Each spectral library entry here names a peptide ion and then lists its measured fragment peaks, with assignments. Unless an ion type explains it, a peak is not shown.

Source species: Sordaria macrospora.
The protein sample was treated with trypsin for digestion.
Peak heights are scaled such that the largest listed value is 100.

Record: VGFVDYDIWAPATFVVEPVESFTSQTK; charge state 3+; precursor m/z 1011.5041
1417.66 : 4 b13-H2O
1351.67 : 23 y12
1334.65 : 2 b12
1252.62 : 13 y11
1235.59 : 3 y11-NH3
1166.55 : 33 b10
1123.56 : 100 y10
1106.54 : 4 y10-NH3
1096.50 : 7 b9 iso1
1095.50 : 6 b9
1026.52 : 3 y9
927.44 : 13 y8
910.42 : 4 y8-NH3
909.44 : 8 b8
798.40 : 18 y7
711.37 : 5 y6
564.30 : 12 y5
516.28 : 2 int PATFV
463.25 : 6 y4
419.20 : 2 int GFVD
417.21 : 3 int PATF
403.23 : 3 b4
375.24 : 3 a4
326.17 : 6 int VEP
304.17 : 3 b3
270.15 : 6 int PAT
252.13 : 24 int PAT-H2O
248.16 : 2 y2
247.14 : 2 int FV
229.12 : 3 int DI
219.15 : 2 int FV-CO
Probability: 0.99

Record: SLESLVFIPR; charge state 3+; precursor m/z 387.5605
631.39 : 8 y5
611.33 : 1 b6-H2O
532.32 : 100 y4
530.28 : 3 b5
512.27 : 7 b5-H2O
502.29 : 3 a5
417.20 : 7 b4
399.19 : 15 b4-H2O
385.25 : 21 y3
330.17 : 10 b3
312.15 : 8 b3-H2O
272.17 : 59 y2
261.16 : 4 int FI
255.14 : 22 y2-NH3
254.16 : 2 y2-H2O
247.14 : 1 int VF
243.13 : 2 int LE
233.16 : 15 int FI-CO
219.15 : 1 int VF-CO
217.08 : 4 int ES
201.12 : 23 b2
199.07 : 5 int ES-H2O
183.11 : 1 b2-H2O
175.12 : 21 y1
173.13 : 31 a2
158.09 : 2 y1-NH3
136.59 : 1 y2++
120.08 : 37 imm F
112.09 : 1 imm R-NH3
102.06 : 1 imm E
86.10 : 45 imm L/I
Probability: 0.99

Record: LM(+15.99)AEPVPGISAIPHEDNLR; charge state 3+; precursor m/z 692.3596
1517.80 : 1 y14
1418.74 : 53 y13
1401.72 : 2 y13-NH3
1321.68 : 2 y12
1264.66 : 1 y11
1151.58 : 17 y10
1064.55 : 7 y9
993.51 : 10 y8
880.43 : 100 y7
811.40 : 2 b8
783.38 : 8 y6
657.33 : 8 b6
646.32 : 4 y5
593.33 : 2 b6-CH4SO
539.32 : 11 int PGISAI
517.27 : 3 y4
464.29 : 1 int PVPGI
461.21 : 7 b4
433.21 : 3 a4
426.23 : 11 int PGISA
402.25 : 5 y3
397.21 : 3 b4-CH4SO
369.21 : 2 int SAIP
355.20 : 3 int PGIS
348.12 : 5 int M(+15.99)AE
332.16 : 13 b3
298.14 : 4 int AEP
268.17 : 7 b3-CH4SO
261.13 : 17 b2
235.12 : 1 int PH
219.08 : 3 int M(+15.99)A
201.09 : 2 int AE
197.13 : 7 b2-CH4SO
175.12 : 2 y1
155.08 : 5 int PG
Probability: 0.99

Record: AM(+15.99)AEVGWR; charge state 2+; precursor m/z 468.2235
717.37 : 100 y6
646.33 : 24 y5
628.31 : 3 y5-H2O
517.29 : 38 y4
500.26 : 2 y4-NH3
447.19 : 1 int M(+15.99)AEV
436.22 : 25 precursor-CH4SO++
432.71 : 1 y7++
419.16 : 3 b4
418.22 : 21 y3
401.19 : 4 y3-NH3
400.71 : 9 y7-CH4SO++
361.20 : 2 y2
355.16 : 2 b4-CH4SO
348.12 : 1 int M(+15.99)AE
344.17 : 2 y2-NH3
290.12 : 9 b3
244.11 : 2 int GW
226.12 : 2 b3-CH4SO
219.08 : 31 b2
191.08 : 2 a2
175.12 : 11 y1
158.09 : 2 y1-NH3
155.08 : 24 b2-CH4SO
102.05 : 2 imm E
84.04 : 3 imm E-H2O
72.08 : 4 imm V
Probability: 0.99

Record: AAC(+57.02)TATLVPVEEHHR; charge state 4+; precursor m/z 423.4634
903.45 : 100 y7
885.43 : 5 y7-H2O
806.39 : 41 y6
789.35 : 1 y6-NH3
788.37 : 1 y6-H2O
729.33 : 3 int PVEEHH
707.32 : 71 y5
690.30 : 4 y5-NH3
689.31 : 9 y5-H2O
671.32 : 15 b7-H2O
592.27 : 4 int PVEEH
578.28 : 22 y4
576.24 : 6 b6
560.27 : 1 y4-H2O
558.23 : 13 b6-H2O
501.76 : 4 y8++
475.19 : 3 b5
457.19 : 2 b5-H2O
455.21 : 3 int PVEE
449.24 : 20 y3
386.15 : 2 b4-H2O
354.17 : 4 y5++
345.16 : 5 y5-H2O++
333.12 : 2 int AC(+57.02)T
326.17 : 6 int PVE
315.11 : 4 int AC(+57.02)T-H2O
312.18 : 12 y2
303.11 : 3 b3
225.12 : 2 y3++
215.14 : 2 int TL
197.13 : 17 int VP
187.14 : 4 int TL-CO
175.12 : 16 y1
169.13 : 46 int VP-CO
143.08 : 5 b2
133.04 : 5 imm C(cam)
Probability: 0.99